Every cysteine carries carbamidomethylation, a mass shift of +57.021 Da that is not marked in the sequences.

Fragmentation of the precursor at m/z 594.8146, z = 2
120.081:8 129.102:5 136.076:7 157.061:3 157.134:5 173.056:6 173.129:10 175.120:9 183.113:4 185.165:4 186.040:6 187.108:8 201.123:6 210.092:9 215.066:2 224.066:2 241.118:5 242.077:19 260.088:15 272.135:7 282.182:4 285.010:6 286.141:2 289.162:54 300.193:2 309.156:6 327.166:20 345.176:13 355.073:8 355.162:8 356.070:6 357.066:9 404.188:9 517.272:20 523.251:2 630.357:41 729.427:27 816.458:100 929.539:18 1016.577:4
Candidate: GN[+0.9840]SISVILDNR (98%)
Mods: deamidation on N2
Theoretical neutral mass: 1187.6146 Da
Mass error: +0.0 ppm
Explained intensity: 75%
Cleavages seen: 9 of 10
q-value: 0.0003
Neutral mass: 1187.615 Da
Residues the ladder does not order: G1-N2
What each peak is: y1 at 175.120, y2 at 289.162, y3 at 404.188, y4 at 517.272, y5 at 630.357, y6 at 729.427, y7 at 816.458, y8 at 929.539, y9 at 1016.577, b2 at 173.056, b3 at 260.088, y2-17 at 272.135, b3-18 at 242.077, b4-18 at 355.162, int. SI-28 at 173.129, int. SI-18 at 183.113, int. SV at 187.108, int. SI at 201.123, int. ISV-18 at 282.182, int. ISV at 300.193

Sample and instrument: Sample source (organism): Clostridioides difficile 630. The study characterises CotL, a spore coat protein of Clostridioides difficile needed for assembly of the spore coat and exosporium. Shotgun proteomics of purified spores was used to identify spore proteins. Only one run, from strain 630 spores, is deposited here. Conditions of this sample: strain: 630; material: spores; extract: total spore proteins, urea 8 M. For digestion, trypsin was used. Spectra were recorded on Q Exactive HF using HCD fragmentation.